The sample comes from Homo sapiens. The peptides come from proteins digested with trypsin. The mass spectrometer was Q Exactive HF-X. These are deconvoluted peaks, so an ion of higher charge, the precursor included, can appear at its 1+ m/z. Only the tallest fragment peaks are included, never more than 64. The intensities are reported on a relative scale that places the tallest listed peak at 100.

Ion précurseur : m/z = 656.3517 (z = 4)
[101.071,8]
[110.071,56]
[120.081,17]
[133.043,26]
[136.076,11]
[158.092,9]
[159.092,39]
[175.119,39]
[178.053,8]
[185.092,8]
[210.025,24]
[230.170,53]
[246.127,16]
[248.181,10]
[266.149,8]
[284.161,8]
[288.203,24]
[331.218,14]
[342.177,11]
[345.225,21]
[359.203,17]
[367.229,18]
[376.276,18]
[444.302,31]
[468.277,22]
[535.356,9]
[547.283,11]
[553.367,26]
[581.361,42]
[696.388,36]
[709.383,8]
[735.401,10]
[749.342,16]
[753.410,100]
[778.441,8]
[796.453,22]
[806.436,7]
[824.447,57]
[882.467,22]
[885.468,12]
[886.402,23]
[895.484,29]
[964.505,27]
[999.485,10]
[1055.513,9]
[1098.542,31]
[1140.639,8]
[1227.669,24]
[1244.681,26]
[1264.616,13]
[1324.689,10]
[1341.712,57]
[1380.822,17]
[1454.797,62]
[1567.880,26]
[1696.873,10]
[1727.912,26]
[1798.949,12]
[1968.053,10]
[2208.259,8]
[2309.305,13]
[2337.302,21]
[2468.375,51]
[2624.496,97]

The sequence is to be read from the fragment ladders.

A precursor at m/z 656.3517 with charge 4+ means a neutral mass of 2621.378 Da.

y series (read from the C-terminus; start 19.018, water plus a proton):
y1 175.119: +156.101 = R
y3 359.203: +184.084 = a gap that fits P + S (order open)
y(n) 1140.639: +781.436 = a gap that this step does not resolve
y(n) 1227.669: +87.030 = S
y(n) 1341.712: +114.043 = N
y(n) 1454.797: +113.085 = L/I
y(n) 1567.880: +113.083 = L/I
y(n) 1727.912: +160.032 = C(+57.02)
y(n) 1798.949: +71.037 = A
The last y ion falls 823.44 short of MH+, which corresponds to a gap that this step does not resolve

From a start of one proton (1.007), the b ions read from the N-terminal end:
b1 367.229: +366.222 = H with the terminal +229.16
b2 468.277: +101.048 = T
b3 581.361: +113.084 = L/I
b4 696.388: +115.027 = D
b5 753.410: +57.022 = G
b6 824.447: +71.037 = A
b7 895.484: +71.037 = A
b8 1055.513: +160.029 = C(+57.02)

Result: (+229.16)-HTLDGAAC(+57.02)LLNS(781.436 Da)(184.084 Da)R, incomplete where a mass is shown. I and L are not distinguished.

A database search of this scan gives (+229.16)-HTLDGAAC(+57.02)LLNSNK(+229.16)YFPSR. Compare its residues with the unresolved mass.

Gap 781.436 -> NK(+229.16)YF (781.433)
Gap 184.084 -> PS (184.085)
Peptide mass: 2621.379 Da (calculated).

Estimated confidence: 99%
Explained peaks: y1 at 175.119, y3 at 359.203, y7 at 1140.639, y8 at 1227.669, y9 at 1341.712, y10 at 1454.797, y11 at 1567.880, y12 at 1727.912, y13 at 1798.949, b1 at 367.229, b2 at 468.277, b3 at 581.361, b4 at 696.388, b5 at 753.410, b6 at 824.447, b7 at 895.484, b8 at 1055.513, y1-17 at 158.092, y3-17 at 342.177, y9-17 at 1324.689, b5-18 at 735.401, b6-18 at 806.436, a3 at 553.367, a6 at 796.453, internal PS at 185.092, imm. H at 110.071, imm. F at 120.081, imm. C(cam) at 133.043, imm. Y at 136.076, tag ion at 230.170